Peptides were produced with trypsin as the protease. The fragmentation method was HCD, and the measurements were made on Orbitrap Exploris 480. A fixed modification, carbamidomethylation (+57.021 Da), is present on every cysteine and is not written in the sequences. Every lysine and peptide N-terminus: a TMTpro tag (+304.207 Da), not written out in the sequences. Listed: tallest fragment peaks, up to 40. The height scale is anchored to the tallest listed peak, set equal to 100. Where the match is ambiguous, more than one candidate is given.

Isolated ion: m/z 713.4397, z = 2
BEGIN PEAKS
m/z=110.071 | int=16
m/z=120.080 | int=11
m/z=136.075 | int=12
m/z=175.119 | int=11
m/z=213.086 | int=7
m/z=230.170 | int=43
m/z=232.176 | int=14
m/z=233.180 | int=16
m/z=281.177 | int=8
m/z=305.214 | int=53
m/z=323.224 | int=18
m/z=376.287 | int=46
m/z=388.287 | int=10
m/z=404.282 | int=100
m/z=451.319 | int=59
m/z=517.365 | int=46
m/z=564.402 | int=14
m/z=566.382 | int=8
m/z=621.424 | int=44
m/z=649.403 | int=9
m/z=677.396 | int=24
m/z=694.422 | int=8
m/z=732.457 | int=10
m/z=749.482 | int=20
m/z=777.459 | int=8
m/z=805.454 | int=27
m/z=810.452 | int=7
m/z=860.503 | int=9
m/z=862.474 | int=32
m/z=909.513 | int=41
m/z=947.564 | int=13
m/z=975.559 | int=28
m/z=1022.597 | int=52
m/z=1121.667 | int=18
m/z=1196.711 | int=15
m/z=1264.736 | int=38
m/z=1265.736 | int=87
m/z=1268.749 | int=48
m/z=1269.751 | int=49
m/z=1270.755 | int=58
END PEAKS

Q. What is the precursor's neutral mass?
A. In daltons, 1424.865, from (m/z − 1.00728) × 2.

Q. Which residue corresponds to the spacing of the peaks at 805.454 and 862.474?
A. The residue matching the gap of 57.020 is glycine (G), residue mass 57.021.

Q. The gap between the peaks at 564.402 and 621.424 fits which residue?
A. The gap comes to 57.022. The residue that fits is glycine (G), residue mass 57.021.

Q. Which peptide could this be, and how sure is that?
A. VLCQGLK (99%)

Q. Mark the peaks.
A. y1 at 451.319 | y2 at 564.402 | y3 at 621.424 | y4 at 749.482 | y5 at 909.513 | y6 at 1022.597 | b1 at 404.282 | b2 at 517.365 | b3 at 677.396 | b4 at 805.454 | b5 at 862.474 | b6 at 975.559 | y4-NH3 at 732.457 | a1 at 376.287 | a3 at 649.403 | a4 at 777.459 | a6 at 947.564 | tag ion at 305.214

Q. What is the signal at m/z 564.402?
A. That peak, m/z 564.402, is y2: the last 2 residues (LK), charge 1+.